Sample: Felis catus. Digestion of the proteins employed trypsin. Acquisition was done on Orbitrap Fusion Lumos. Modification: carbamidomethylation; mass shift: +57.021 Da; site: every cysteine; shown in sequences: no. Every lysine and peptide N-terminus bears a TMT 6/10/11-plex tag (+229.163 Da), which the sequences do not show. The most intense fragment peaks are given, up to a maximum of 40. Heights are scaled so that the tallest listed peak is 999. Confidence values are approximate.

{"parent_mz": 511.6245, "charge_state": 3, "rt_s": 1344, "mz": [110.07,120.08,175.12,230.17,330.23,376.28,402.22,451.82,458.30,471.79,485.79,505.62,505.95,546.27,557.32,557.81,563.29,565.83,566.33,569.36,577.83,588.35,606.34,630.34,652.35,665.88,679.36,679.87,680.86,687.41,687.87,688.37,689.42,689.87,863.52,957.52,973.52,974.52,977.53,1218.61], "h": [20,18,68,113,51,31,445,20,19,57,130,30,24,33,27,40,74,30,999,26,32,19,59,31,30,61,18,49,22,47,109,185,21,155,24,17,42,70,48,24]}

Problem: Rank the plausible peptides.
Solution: GDPNKPSGFR
Probability correct: 99%

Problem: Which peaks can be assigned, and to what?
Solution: 120.08 [imm F] | 175.12 [y1+] | 230.17 [cleaved tag] | 402.22 [b2+] | 485.79 [b5++] | 505.62 [parent-H2O+++] | 505.95 [parent-NH3+++] | 546.27 [y5-NH3+] | 557.32 [y8-H2O++] | 557.81 [y8-NH3++] | 563.29 [y5+] | 566.33 [y8++] | 569.36 [PNK internal] | 577.83 [b7++] | 606.34 [b8++]

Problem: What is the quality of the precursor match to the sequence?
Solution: The m/z should be 511.6244 in theory, so the error is +0.3 ppm.

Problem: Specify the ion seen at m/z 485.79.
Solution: The peak at m/z 485.79 is b5++: the first 5 residues (GDPNK), charge 2+.

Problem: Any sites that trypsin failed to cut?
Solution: There are none.

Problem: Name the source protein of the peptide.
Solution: PDZ and LIM domain 1 (PDLIM1, A0ABI7XWP8), residues 263 to 272.